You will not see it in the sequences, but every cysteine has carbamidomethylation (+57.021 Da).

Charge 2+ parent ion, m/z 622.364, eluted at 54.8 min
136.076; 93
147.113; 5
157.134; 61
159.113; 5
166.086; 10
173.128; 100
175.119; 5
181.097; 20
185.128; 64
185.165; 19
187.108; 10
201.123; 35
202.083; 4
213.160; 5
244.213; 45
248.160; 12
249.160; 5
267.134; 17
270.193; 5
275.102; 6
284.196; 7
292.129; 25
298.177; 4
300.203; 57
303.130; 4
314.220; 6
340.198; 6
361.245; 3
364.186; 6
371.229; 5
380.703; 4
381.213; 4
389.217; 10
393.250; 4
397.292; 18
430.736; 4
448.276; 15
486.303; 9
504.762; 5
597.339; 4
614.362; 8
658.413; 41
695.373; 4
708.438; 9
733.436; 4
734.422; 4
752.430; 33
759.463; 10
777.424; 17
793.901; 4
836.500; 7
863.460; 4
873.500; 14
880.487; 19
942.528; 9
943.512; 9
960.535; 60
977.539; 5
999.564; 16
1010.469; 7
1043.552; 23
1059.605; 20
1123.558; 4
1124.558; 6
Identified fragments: 147.11 [y1], 248.16 [y2], 361.25 [y3], 448.28 [y4], 658.41 [y6], 759.46 [y7], 873.50 [y8], 960.54 [y9], 1059.61 [y10], 185.13 [b2], 284.20 [b3], 371.23 [b4], 942.53 [y9-H2O], 943.51 [y9-NH3], 157.13 [a2], 298.18 [int PIS], 303.13 [int SNT]
Plausible peptides:
- ALVSNTPISITK	99%
Mods: none; Chemical formula: C55H98N14O18; Monoisotopic mass: 1242.7184 Da; Intensity explained: 32%; Protein match: Rhodanese domain-containing protein (EHI_177300, C4LY34); Taxon: Entamoeba histolytica

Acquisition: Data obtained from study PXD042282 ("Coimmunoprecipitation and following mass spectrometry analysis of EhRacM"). The sample derives from Entamoeba histolytica HM-1:IMSS. Experimental condition: strain: HM-1:IMSS; material: trophozoites; genotype: empty vector (pEhEx-HA mock); treatment: DSP crosslinking; medium: BIS medium; extract: anti-HA co-immunoprecipitation eluate. Digestion enzyme: trypsin. Spectra were acquired on Orbitrap Fusion Lumos.